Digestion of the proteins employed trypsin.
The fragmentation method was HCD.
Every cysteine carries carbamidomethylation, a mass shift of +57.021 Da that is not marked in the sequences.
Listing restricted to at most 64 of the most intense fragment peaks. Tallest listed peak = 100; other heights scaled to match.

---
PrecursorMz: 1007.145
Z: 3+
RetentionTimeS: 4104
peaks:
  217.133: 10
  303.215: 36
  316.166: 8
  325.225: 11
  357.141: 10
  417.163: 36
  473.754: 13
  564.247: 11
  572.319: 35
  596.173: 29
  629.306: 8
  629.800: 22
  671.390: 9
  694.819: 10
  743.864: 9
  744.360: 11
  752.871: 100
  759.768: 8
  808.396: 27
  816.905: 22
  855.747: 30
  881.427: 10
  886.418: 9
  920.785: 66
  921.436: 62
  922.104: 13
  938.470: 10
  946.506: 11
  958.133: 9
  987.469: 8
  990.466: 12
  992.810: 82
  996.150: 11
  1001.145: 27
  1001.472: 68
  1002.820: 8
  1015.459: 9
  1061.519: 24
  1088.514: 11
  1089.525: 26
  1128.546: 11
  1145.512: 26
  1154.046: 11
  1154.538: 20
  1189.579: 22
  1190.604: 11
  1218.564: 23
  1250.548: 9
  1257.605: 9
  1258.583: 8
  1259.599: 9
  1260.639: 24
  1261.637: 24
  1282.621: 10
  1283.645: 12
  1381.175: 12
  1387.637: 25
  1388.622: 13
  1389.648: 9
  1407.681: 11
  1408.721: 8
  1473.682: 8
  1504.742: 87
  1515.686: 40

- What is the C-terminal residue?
  K = lysine.

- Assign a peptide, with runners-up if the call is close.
  (carb)-SEPVKEESSELEQPFAQDTSSVGPDRK (confidence 99%)

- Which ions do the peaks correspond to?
  303.215 is y2+, 316.166 is int. PFA, 325.225 is int. PVK, 357.141 is b3+, 473.754 is y9++, 564.247 is b10-H2O++, 572.319 is y5+, 629.800 is b11++, 671.390 is y6+, 743.864 is y14-H2O++, 744.360 is y14-NH3++, 752.871 is y14++, 808.396 is y15-NH3++, 816.905 is y15++, 881.427 is y16++, 920.785 is y25+++, 946.506 is y9+, 1001.145 is prec-H2O+++, 1001.472 is prec-NH3+++, 1061.519 is y10+, 1089.525 is y20++, 1145.512 is b10+, 1154.046 is y21++, 1154.538 is y21++ iso1, 1189.579 is y11+, 1218.564 is y22++, 1258.583 is b11+, 1260.639 is y12+, 1261.637 is y12+ iso1, 1282.621 is y23++, 1387.637 is b12+, 1389.648 is y13-H2O+, 1407.681 is y13+, 1504.742 is y14+, 1515.686 is b13+